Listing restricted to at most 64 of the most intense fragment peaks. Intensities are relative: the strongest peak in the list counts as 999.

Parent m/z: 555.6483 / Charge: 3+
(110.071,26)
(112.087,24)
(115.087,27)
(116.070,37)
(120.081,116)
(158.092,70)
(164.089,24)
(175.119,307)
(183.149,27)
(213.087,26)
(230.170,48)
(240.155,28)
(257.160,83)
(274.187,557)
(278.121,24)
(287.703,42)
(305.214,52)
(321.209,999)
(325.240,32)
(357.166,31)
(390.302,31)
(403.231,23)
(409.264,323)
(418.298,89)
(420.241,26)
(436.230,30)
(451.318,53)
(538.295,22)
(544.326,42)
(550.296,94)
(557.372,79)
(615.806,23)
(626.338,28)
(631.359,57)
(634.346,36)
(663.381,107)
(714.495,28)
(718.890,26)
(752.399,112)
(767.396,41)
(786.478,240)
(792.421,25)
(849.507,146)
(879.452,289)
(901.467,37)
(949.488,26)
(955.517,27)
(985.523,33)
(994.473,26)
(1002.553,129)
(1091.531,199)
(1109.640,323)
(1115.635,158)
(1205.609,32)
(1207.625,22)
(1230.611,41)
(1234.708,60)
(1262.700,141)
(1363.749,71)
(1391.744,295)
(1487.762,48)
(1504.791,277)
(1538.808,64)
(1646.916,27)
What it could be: {"(tmtpro)-IRPDSELFEVR": "very high, 99%"}
Modified residues: a TMTpro tag on the N-terminus; Formula: C68[13C]7H122N18[15N]2O22; Monoisotopic mass: 1663.9218 Da; Precursor error: +0.8 ppm; Intensity explained: 52%; Order taken from the database: none
Fragment annotation:
  112.09 imm R-17
  120.08 imm F
  158.09 y1-17
  175.12 y1
  213.09 PD internal
  257.16 y2-17
  274.19 y2
  287.70 b2^2
  305.21 cleaved tag
  390.30 a1
  403.23 y3
  418.30 b1
  550.30 y4
  557.37 b2-17
  615.81 y10-17^2
  663.38 y5
  786.48 b4
  792.42 y6
  879.45 y7
  985.52 b6-17
  994.47 y8
  1002.55 b6
  1091.53 y9
  1115.64 b7
  1230.61 y10-17
  1234.71 a8
  1262.70 b8
  1363.75 a9
  1391.74 b9

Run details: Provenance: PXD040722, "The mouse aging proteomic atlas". Derived from Mus musculus. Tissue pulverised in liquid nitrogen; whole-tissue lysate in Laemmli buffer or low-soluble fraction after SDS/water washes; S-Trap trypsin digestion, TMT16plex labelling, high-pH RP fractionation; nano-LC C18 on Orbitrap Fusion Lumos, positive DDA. Experimental condition: strain: C57BL/6J; genotype: wild type; mixed in run: ages 6, 15, 24 and 30 months. Proteins were subjected to digestion with trypsin. What were the spectra measured on? Orbitrap Fusion Lumos.